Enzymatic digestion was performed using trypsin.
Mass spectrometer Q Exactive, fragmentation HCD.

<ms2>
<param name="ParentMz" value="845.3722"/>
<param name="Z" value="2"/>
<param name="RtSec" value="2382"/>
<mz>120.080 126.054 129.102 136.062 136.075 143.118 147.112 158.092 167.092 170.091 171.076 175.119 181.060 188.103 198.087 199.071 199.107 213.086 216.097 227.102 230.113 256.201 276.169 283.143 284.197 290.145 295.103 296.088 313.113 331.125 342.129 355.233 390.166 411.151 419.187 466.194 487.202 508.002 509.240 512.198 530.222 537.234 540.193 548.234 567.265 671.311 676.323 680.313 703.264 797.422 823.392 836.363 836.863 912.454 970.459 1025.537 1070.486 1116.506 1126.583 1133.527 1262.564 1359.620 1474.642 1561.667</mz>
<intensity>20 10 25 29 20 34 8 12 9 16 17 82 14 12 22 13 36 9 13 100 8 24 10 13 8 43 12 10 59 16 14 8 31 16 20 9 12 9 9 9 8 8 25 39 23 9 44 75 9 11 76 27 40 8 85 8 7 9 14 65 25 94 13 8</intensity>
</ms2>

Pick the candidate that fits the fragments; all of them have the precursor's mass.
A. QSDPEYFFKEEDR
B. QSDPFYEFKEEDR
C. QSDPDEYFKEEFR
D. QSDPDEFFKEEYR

Select A (QSDPEYFFKEEDR). The number of matched b and y ions is 16 for A, 13 for B, 8 for C and 8 for D.

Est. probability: 99%
Fragment ions:
175.119  y1+
290.145  y2+
419.187  y3+
548.234  y4+
676.323  y5+
823.392  y6+
970.459  y7+
1133.527  y8+
567.265  y8++
1262.564  y9+
1359.620  y10+
680.313  y10++
1474.642  y11+
1561.667  y12+
216.097  b2+
331.125  b3+
158.092  y1-NH3+
530.222  y4-H2O+
1116.506  y8-NH3+
671.311  y10-H2O++
198.087  b2-H2O+
199.071  b2-NH3+
313.113  b3-H2O+
411.151  b4-NH3+
540.193  b5-NH3+
188.103  a2+
836.363  parent-H2O++
836.863  parent-NH3++
199.107  PE-CO internal
213.086  DP internal
227.102  PE internal
276.169  FK internal
342.129  DPE internal
390.166  PEY internal
537.234  PEYF internal
120.080  imm(F)
136.075  imm(Y)